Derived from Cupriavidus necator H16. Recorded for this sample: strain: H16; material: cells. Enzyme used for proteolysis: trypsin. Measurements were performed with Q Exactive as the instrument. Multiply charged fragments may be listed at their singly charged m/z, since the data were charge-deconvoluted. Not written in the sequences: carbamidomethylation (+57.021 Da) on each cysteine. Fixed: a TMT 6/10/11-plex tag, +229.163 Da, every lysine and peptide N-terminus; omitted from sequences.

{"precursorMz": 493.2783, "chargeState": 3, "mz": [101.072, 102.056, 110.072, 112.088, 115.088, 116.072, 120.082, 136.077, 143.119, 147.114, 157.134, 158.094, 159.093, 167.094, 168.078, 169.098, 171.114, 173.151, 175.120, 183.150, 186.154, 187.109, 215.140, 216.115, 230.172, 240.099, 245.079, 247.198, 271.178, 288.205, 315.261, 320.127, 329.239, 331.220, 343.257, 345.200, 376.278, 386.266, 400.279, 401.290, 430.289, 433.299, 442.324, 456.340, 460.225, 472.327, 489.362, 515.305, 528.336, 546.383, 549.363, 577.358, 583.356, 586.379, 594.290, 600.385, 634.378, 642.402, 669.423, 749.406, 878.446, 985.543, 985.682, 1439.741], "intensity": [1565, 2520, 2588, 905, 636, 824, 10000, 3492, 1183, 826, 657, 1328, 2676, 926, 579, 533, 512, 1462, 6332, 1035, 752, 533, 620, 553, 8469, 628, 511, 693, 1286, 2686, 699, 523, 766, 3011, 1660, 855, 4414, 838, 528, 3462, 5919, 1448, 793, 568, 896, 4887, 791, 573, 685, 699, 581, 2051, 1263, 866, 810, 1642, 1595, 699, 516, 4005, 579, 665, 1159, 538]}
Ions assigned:
175.120	y(1) +R
288.205	y(2) +I
401.290	y(3) +I
472.327	y(4) +A
600.385	y(5) +Q
331.220	b(1) +T
430.289	b(2) +V
577.358	b(3) +F
634.378	b(4) +G
749.406	b(5) +D
878.446	b(6) +E
158.094	y(1)-17
271.178	y(2)-17
583.356	y(5)-17
549.363	a(3)
245.079	internal DE
320.127	internal FGD
101.072	Q immonium
102.056	E immonium
112.088	R-17 immonium
120.082	F immonium
230.172	cleaved tag
Candidate peptides:
1. TVFGDEQAIIR, 99%
Modifications: only the fixed ones; Chemical formula: C63[13C]4H109N16[15N]O20; Monoisotopic mass: 1476.8139 Da; Matched intensity: 60%; Bonds covered: 10 of 10; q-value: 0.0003; Species: Cupriavidus necator; Neutral mass: 1476.813 Da; Peptide ends: one end was not made by the enzyme; Order taken from the database: none